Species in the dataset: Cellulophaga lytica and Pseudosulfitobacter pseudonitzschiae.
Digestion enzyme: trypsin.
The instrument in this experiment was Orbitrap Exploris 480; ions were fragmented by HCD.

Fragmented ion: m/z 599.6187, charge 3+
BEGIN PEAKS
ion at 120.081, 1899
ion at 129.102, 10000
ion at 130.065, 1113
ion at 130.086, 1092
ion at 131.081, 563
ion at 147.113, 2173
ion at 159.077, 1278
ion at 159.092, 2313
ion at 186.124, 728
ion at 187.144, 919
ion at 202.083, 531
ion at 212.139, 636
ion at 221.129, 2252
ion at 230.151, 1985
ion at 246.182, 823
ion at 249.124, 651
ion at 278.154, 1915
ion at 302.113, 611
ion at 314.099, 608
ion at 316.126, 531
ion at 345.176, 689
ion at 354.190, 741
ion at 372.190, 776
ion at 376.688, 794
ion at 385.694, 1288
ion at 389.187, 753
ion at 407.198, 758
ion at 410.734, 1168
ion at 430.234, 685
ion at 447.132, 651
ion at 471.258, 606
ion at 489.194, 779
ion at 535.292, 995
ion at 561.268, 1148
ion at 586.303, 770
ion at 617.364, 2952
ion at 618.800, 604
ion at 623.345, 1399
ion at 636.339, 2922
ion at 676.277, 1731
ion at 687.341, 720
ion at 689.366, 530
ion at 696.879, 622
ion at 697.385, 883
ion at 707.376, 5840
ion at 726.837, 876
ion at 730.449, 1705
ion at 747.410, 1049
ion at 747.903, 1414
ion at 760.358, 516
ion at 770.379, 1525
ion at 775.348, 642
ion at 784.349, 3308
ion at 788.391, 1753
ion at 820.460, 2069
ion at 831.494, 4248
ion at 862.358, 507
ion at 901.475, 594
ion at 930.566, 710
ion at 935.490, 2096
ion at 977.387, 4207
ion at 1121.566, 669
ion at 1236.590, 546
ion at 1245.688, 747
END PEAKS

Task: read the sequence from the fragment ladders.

The neutral mass of the precursor (m/z 599.6187, 3+) is 1795.834 Da.

The y series is read from the C-terminus and starts from water plus a proton (19.018):
y1 147.113: +128.095 = K
y2 278.154: +131.041 = M
y3 407.198: +129.044 = E
y4 535.292: +128.094 = K
y5 636.339: +101.047 = T
y6 707.376: +71.037 = A
y7 820.460: +113.084 = L/I
y8 935.490: +115.030 = D
y9 1121.566: +186.076 = W
y10 1236.590: +115.024 = D
Difference between MH+ and the last y ion: 560.25 = a stretch of undetermined residues

We read the b series from the N-terminus, starting from a proton (1.007):
b2 230.151: +229.144 = perhaps K + T (order unknown)
b3 345.176: +115.025 = D
b ion 676.277: +331.101 = a stretch of undetermined residues
b ion 862.358: +186.081 = W
b ion 977.387: +115.029 = D

b 345.176 plus y 1236.590 differs from the neutral mass plus two protons by 216.08 = perhaps C + L/I, or D + T, or E + S (order unknown)

So far the sequence reads [229.144]D[216.08]DWDLATKEMK, with masses in place of the unread parts. Each L may be isoleucine.

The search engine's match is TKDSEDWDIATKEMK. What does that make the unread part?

TK weighs 229.143, for the gap of 229.144.
SE weighs 216.075, for the gap of 216.08.
The peptide's calculated mass is 1795.830 Da.

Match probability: 0.99
Fragment ions:
129.102 → y1-H2O
130.086 → y1-NH3
147.113 → y1
159.092 → immonium W
212.139 → b2-H2O
230.151 → b2
278.154 → y2
302.113 → internal-DW
345.176 → b3
354.190 → y6^2
389.187 → y3-H2O
407.198 → y3
410.734 → y7^2
489.194 → b8^2
535.292 → y4
618.800 → y10^2
636.339 → y5
676.277 → b6
689.366 → y6-H2O
707.376 → y6
726.837 → y12^2
760.358 → b13^2
775.348 → y13-H2O^2
784.349 → y13^2
820.460 → y7
862.358 → b7
935.490 → y8
977.387 → b8
1121.566 → y9
1236.590 → y10